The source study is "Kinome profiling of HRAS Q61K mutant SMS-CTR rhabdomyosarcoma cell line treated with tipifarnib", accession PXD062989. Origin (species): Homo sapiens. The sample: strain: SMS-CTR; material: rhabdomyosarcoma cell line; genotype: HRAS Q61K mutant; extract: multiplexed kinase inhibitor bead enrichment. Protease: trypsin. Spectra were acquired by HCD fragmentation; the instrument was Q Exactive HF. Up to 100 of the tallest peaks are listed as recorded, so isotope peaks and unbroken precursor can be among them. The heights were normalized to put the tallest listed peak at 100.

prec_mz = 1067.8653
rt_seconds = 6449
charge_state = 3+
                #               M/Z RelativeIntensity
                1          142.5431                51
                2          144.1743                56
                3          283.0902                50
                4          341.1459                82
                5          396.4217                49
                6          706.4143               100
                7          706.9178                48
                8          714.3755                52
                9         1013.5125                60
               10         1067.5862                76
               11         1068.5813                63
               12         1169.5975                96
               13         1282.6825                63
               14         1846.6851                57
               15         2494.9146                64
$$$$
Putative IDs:
  VPGPLEIPSGM[+15.9949]EDAGPGADIIGVNGQGPNLEGK 0.60
Fragment matches: 341.1459 -> int DAGP | 706.4143 -> b7 | 714.3755 -> y7 | 1013.5125 -> y10 | 1169.5975 -> y12 | 1282.6825 -> y13